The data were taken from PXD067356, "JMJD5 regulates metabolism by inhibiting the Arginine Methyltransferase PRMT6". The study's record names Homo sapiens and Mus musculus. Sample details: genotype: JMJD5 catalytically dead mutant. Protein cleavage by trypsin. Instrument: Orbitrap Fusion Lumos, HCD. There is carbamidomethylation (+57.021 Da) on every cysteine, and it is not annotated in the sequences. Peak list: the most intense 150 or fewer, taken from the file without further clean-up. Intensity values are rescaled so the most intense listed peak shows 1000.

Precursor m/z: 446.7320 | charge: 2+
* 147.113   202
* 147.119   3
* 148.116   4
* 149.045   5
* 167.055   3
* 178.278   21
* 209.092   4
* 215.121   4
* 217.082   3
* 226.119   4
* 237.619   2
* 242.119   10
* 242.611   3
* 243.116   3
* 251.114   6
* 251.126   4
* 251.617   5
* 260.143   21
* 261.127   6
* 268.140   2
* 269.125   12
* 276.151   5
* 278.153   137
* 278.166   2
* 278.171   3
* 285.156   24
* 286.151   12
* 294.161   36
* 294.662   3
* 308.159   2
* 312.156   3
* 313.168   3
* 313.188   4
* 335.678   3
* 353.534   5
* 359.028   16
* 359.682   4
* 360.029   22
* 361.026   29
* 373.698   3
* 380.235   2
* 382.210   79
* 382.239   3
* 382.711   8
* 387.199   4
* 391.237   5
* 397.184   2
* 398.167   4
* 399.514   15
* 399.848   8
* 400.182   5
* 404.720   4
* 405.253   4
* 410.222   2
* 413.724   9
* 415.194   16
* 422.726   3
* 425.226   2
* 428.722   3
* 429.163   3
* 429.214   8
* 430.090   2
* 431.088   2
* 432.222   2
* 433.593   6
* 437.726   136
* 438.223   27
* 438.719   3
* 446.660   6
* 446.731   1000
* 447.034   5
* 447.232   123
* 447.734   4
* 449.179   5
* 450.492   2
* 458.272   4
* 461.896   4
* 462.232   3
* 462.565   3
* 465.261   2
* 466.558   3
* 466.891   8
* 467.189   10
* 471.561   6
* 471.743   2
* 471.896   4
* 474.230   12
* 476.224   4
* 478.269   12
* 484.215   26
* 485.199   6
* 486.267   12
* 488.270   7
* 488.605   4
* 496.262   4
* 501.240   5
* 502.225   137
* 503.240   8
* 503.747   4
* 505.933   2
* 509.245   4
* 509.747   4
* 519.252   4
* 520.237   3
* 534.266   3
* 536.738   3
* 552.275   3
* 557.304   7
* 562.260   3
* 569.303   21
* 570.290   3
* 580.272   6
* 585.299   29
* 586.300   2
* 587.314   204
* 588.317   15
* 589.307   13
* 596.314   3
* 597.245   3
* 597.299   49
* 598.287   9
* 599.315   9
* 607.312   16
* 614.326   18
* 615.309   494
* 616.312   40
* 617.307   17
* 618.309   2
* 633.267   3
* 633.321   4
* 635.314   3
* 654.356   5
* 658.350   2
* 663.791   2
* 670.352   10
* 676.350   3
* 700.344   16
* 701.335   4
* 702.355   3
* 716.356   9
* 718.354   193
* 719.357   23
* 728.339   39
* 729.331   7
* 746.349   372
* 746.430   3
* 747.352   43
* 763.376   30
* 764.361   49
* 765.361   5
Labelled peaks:
- y1, 147.113
- y2, 278.153
- y3, 391.237
- y4, 478.269
- y5, 607.312
- y6(2+), 382.210
- b2, 286.151
- b3, 415.194
- b4, 502.225
- b5, 615.309
- b5(2+), 308.159
- b6, 746.349
- y2-H2O, 260.143
- y2-NH3, 261.127
- y5-H2O, 589.307
- y6-NH3(2+), 373.698
- b2-H2O, 268.140
- b2-NH3, 269.125
- b3-H2O, 397.184
- b3-NH3, 398.167
- b4-H2O, 484.215
- b4-NH3, 485.199
- b4-H2O(2+), 242.611
- b5-H2O, 597.299
- b5-NH3, 598.287
- b6-H2O, 728.339
- a3, 387.199
- a4, 474.230
- a5, 587.314
- a6, 718.354
- precursor-H2O(2+), 437.726
- precursor(2+), 446.731
- internal ES, 217.082
- internal RESI, 486.267
- y1 iso1, 148.116
- y6(2+) iso1, 382.711
- precursor(2+) iso1, 447.232
- precursor(2+) iso2, 447.734
- a5 iso1, 588.317
- b5 iso1, 616.312
- a6 iso1, 719.357
- b6 iso1, 747.352
Plausible peptides:
1) ERESIMK (99%)
Mods: none; Elemental formula: C36H65N11O13S; Calculated mass: 891.4484 Da; Error: +1.2 ppm; Backbone bonds with an ion: 6 of 6; Observed mass: 891.449 Da; Residues whose order the peaks leave open: none